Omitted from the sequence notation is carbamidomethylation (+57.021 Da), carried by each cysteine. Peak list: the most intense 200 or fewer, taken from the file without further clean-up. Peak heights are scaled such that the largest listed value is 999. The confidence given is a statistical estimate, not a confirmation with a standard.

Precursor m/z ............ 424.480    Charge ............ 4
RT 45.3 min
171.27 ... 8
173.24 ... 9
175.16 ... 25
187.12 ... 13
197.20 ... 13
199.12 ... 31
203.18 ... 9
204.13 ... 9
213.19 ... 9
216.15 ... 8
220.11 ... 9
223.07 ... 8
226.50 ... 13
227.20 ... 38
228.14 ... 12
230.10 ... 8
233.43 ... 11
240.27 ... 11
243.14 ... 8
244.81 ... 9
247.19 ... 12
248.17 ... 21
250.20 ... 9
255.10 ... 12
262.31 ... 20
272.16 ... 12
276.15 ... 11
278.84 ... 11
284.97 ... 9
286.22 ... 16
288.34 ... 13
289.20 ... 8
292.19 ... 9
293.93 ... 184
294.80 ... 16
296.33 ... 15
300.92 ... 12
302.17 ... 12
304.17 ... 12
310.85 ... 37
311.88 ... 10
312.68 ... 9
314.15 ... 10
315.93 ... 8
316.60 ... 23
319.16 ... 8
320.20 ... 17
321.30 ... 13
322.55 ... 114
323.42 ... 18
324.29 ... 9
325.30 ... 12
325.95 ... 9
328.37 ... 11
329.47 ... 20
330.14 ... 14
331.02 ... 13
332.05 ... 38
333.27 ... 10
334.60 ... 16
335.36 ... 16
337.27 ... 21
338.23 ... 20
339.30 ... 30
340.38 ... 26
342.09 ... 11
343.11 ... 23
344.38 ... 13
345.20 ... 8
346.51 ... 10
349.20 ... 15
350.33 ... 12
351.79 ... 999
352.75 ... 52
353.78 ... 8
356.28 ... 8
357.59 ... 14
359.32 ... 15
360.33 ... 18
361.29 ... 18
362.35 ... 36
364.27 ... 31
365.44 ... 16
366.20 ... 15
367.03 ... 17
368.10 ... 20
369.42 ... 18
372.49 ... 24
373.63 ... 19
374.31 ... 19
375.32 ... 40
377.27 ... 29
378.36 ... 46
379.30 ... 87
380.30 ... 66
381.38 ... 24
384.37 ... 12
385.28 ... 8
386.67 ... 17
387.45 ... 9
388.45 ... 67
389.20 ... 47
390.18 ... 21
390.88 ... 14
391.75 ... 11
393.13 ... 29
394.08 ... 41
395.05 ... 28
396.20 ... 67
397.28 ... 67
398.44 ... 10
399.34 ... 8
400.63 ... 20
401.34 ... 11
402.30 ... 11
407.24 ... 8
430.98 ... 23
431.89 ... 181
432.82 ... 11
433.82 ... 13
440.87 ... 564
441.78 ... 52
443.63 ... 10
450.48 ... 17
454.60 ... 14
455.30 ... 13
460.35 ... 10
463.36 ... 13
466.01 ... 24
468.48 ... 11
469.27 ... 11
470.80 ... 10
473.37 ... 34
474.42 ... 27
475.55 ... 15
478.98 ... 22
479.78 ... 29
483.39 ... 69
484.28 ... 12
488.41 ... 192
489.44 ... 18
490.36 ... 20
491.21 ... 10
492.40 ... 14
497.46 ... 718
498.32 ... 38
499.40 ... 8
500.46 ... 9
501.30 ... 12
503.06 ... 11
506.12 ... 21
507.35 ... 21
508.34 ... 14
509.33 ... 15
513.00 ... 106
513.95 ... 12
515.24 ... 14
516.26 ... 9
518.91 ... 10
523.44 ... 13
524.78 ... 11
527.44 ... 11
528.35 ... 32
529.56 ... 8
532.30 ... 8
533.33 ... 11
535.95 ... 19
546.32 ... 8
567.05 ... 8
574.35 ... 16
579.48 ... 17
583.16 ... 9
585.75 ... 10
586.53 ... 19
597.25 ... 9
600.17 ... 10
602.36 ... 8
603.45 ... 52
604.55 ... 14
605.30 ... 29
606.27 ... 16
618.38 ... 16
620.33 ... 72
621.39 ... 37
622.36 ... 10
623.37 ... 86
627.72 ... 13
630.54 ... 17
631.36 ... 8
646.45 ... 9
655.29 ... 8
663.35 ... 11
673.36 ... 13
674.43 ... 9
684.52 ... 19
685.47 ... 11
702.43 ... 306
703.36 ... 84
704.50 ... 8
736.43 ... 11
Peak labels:
377.27  y3 +ETK
605.30  y5 +DL
702.43  y6 +P
351.79  y6²⁺
379.30  b3 +HKI
440.87  b8²⁺
497.46  b9²⁺ +L
431.89  b8-H2O²⁺
488.41  b9-H2O²⁺
703.36  y6 iso1
Best candidate: HKIELGDSLPDLETK
Match confidence: 0.99
Modified residues: none | Formula: C74H123N19O26 | Calculated mass: 1693.8887 Da | Bond coverage: 5 of 14 | Source protein: Methyltransferase (TCDM_08293, V5D8K9) | Order taken from the database: H1-I3, E4-S8, D11-L12, E13-K15

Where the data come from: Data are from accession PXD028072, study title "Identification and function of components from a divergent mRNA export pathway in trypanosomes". Sample from Trypanosoma cruzi Dm28c. The digest was prepared with trypsin. Measured on LTQ Orbitrap XL ETD. Fragments were measured at unit resolution, so match them within 0.5 m/z.